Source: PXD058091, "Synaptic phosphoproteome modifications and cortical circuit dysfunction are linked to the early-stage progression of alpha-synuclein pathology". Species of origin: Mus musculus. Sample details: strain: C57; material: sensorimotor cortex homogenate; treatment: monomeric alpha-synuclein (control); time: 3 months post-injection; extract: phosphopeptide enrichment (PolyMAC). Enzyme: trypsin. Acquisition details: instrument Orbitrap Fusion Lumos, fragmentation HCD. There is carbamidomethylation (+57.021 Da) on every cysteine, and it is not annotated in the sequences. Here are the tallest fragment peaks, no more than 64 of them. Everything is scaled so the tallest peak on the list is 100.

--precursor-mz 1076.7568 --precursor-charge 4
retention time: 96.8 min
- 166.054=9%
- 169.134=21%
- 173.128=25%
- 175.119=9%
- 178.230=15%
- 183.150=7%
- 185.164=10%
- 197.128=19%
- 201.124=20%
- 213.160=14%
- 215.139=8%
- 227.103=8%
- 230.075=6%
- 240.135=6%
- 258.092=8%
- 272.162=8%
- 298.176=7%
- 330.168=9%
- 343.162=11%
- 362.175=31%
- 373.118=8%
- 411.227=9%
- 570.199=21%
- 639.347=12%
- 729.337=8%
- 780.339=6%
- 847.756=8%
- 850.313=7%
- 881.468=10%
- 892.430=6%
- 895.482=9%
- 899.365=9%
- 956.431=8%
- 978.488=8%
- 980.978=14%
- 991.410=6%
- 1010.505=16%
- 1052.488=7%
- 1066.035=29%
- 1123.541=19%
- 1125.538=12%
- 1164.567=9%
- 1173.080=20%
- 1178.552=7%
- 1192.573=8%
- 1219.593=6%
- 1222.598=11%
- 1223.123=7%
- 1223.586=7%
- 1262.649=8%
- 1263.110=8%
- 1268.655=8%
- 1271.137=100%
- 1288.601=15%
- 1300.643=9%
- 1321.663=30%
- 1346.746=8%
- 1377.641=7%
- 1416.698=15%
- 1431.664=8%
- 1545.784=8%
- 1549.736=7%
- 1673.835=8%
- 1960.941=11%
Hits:
1. SLEPCDNT[Phospho]PIIDNITPVVDGISAEKEKYDEEITSLYR (very likely, 90%)
PTMs: phosphorylation on T8 | Explained intensity: 64% | Cleavages seen: 17 of 36 | Neutral mass: 4302.998 Da | Order taken from the database: S1-L2, P4-I14, G20-I21, S22-E24, K25-E26, E31-I32, T33-Y36
Fragment matches: 175.119 (y1) | 639.347 (y5) | 881.468 (y7) | 1010.505 (y8) | 1125.538 (y9) | 1288.601 (y10) | 1416.698 (y11) | 1673.835 (y13) | 1960.941 (y16) | 980.978 (y16²⁺) | 1066.035 (y18²⁺) | 1123.541 (y19²⁺) | 1173.080 (y20²⁺) | 1222.598 (y21²⁺) | 1271.137 (y22²⁺) | 847.756 (y22³⁺) | 1321.663 (y23²⁺) | 201.124 (b2) | 330.168 (b3) | 1164.567 (y20-NH3²⁺) | 899.365 (b8-H3PO4) | 173.128 (a2) | 169.134 (internal-PV-CO) | 197.128 (internal-PV) | 215.139 (internal-IT) | 227.103 (internal-EP) | 230.075 (internal-DN) | 258.092 (internal-PC) | 272.162 (internal-ISA) | 298.176 (internal-TPV) | 343.162 (internal-IDN) | 373.118 (internal-PCD)